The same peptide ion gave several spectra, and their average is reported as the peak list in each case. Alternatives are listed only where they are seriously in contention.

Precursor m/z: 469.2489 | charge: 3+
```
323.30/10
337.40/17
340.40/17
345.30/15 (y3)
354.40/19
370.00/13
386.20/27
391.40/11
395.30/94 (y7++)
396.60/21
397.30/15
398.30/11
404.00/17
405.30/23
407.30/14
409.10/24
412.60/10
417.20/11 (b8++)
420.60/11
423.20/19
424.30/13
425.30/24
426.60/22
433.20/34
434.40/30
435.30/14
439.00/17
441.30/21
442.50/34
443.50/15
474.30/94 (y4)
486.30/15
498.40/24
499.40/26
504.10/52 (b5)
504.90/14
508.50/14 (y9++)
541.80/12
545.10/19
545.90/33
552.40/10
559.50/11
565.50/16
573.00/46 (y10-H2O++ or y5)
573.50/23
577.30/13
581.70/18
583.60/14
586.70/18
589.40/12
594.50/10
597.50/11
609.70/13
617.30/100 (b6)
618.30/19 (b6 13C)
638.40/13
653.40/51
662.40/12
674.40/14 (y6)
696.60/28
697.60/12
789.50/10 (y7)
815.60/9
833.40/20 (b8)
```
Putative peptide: GGEFIIDTVEAVR (0.99)
Mods: none
Calculated mass: 1404.7249 Da
Bonds covered: 7 of 12
From protein: Protein-L-isoaspartate O-methyltransferase (pcm, P0A7A5)
Location: 186-198
Order not fixed by the main ion series: G1-F4, A11-R13

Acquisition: The analysed material came from Escherichia coli. MS/MS fragmentation: CID. Expect fragment mass errors of up to 0.5 m/z.